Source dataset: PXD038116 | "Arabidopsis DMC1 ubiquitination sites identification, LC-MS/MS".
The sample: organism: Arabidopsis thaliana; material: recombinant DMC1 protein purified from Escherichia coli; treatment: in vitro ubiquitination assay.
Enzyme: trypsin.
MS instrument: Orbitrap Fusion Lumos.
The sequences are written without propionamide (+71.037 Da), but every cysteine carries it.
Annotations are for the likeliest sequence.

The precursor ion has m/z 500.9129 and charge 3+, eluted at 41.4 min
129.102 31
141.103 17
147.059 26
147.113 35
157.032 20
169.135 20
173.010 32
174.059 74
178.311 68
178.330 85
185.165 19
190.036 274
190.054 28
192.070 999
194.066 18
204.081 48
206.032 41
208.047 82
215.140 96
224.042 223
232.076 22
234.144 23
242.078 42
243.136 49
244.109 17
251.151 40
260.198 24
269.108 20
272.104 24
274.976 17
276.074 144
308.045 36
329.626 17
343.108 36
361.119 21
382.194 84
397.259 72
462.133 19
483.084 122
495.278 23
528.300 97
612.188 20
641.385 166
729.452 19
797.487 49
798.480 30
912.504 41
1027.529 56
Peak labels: 147.11: y1 +K | 260.20: y2 +L | 397.26: y3 +H | 528.30: y4 +M | 641.39: y5 +I | 912.50: y8 +DGV | 1027.53: y9 +D | 243.14: b2 +IE | 129.10: y1-H2O | 215.14: a2
Proposed sequence: IEGCDDGVIMHLK, confident, 99%
Modified residues: only the fixed ones
Calculated monoisotopic mass: 1499.7112 Da
Mass error: +3.7 ppm
Cleavages seen: 8 of 12
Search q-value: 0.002